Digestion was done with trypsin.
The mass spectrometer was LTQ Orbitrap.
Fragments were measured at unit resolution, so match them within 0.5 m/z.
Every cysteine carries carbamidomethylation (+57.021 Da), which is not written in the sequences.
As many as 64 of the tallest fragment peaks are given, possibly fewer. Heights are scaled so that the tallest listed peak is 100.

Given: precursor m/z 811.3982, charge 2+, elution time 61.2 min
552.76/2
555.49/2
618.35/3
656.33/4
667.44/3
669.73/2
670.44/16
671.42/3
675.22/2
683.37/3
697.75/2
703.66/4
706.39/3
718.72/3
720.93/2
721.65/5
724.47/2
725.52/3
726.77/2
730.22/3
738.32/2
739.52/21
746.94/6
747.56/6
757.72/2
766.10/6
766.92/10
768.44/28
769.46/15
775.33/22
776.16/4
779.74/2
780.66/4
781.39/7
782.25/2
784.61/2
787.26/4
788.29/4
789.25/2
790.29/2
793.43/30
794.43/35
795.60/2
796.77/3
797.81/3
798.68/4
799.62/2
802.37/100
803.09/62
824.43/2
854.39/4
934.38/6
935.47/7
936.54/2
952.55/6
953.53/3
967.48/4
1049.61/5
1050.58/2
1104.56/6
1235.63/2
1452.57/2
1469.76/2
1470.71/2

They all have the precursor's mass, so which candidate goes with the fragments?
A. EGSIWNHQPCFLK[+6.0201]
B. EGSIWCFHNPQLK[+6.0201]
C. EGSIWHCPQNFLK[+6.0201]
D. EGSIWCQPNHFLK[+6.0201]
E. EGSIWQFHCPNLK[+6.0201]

Candidate A: EGSIWNHQPCFLK[+6.0201].

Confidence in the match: 99%
Assignments:
670.44,y5
1235.63,y9
746.94,y12^2+
824.43,b7
952.55,b8
1469.76,b12
781.39,y6-17
935.47,b8-17
802.37,precursor-18^2+
671.42,y5 iso1
782.25,y6-17 iso1
936.54,b8-17 iso1
953.53,b8 iso1